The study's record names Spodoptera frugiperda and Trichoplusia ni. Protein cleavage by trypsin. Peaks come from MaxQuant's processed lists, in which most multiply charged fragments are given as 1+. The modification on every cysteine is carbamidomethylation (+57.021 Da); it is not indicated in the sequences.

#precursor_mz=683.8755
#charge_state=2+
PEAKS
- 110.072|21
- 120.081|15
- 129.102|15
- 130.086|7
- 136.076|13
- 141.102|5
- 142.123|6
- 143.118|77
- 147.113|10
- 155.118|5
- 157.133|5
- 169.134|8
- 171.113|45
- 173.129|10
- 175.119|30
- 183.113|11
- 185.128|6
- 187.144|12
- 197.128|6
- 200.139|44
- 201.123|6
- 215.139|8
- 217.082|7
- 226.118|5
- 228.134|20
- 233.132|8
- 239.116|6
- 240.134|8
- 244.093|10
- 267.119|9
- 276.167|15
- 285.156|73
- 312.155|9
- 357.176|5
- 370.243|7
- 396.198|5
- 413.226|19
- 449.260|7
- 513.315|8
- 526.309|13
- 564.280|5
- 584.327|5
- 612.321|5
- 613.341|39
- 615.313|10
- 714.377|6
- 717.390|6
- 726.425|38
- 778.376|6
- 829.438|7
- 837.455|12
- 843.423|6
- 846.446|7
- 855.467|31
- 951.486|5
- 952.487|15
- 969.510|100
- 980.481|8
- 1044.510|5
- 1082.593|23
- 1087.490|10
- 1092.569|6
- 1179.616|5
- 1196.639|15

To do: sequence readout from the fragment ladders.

The precursor at m/z 683.8755, charge 2+, has a neutral mass of 1365.736 Da.

The y ions, taken from the C-terminus, build up from water plus a proton (19.018):
y1 175.119: +156.101 = R
y2 276.167: +101.048 = T
y3 413.226: +137.059 = H
y4 526.309: +113.083 = L/I
y5 613.341: +87.032 = S
y6 726.425: +113.084 = L/I
y7 855.467: +129.042 = E
y8 969.510: +114.043 = N
y9 1082.593: +113.083 = L/I
y10 1196.639: +114.046 = N
Subtracting the last y ion from MH+: 170.10 = possibly A + V, or G + L/I (order not shown)

The b ladder begins at 1.007 (a proton) and is read from the N-terminus:
b2 171.113: +170.106 = possibly A + V, or G + L/I (order not shown)
b3 285.156: +114.043 = N

Together the steps give [170.106 Da]NLNELSLHTR, with each open stretch written as its mass. L stands for leucine or isoleucine, which have the same mass.

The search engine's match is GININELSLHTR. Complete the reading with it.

- GI: calculated 170.106, observed 170.106
Whole peptide: calculated 1365.736 Da, measured 1365.736.

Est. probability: 99%
Labelled peaks: 969.510 -> y8, 143.118 -> a2, 285.156 -> b3, 171.113 -> b2, 200.139 -> int. IN-CO, 613.341 -> y5, 726.425 -> y6, 855.467 -> y7, 175.119 -> y1, 1082.593 -> y9, 110.072 -> Imm-H, 228.134 -> int. IN, 413.226 -> y3, 276.167 -> y2, 952.487 -> y8-NH3, 1196.639 -> y10, 526.309 -> y4, 837.455 -> y7-H2O, 183.113 -> int. LS-H2O, 173.129 -> int. LS-CO, 244.093 -> int. NE, 201.123 -> int. LS, 239.116 -> int. HT, 1179.616 -> y10-NH3, 357.176 -> int. INE, 396.198 -> y3-NH3